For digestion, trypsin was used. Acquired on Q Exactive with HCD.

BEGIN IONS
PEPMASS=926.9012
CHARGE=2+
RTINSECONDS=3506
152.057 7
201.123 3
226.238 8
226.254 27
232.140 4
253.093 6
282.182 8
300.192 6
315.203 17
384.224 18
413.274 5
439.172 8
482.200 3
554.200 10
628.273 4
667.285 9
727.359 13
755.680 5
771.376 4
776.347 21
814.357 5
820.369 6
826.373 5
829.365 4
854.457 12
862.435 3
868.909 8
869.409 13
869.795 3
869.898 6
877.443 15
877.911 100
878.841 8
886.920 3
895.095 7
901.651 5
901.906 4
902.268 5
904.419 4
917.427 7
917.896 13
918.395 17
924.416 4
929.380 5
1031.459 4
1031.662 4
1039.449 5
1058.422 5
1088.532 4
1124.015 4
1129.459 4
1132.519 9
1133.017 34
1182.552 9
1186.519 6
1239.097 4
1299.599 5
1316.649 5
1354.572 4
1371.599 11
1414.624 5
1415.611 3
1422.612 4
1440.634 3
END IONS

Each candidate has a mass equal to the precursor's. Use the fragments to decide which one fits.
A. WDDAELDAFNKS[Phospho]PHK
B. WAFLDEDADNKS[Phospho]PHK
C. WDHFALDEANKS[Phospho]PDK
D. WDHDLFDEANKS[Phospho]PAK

D fits best. b and y ions that find a matching peak: 1 for A, 0 for B, 3 for C and 16 for D.

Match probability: 99%
Marked peaks:
- 315.203: y3
- 482.200: y4
- 924.416: y8
- 1039.449: y9
- 1186.519: y10
- 1299.599: y11
- 1414.624: y12
- 776.347: y13 2+
- 439.172: b3
- 554.200: b4
- 667.285: b5
- 814.357: b6
- 929.380: b7
- 1058.422: b8
- 1129.459: b9
- 1371.599: b11
- 201.123: y2-NH3
- 384.224: y4-H3PO4
- 1088.532: y10-H3PO4
- 1316.649: y12-H3PO4
- 727.359: y13-H3PO4 2+
- 1354.572: b11-NH3
- 877.911: precursor-H3PO4 2+
- 917.896: precursor-H2O 2+
- 918.395: precursor-NH3 2+
- 253.093: internal DH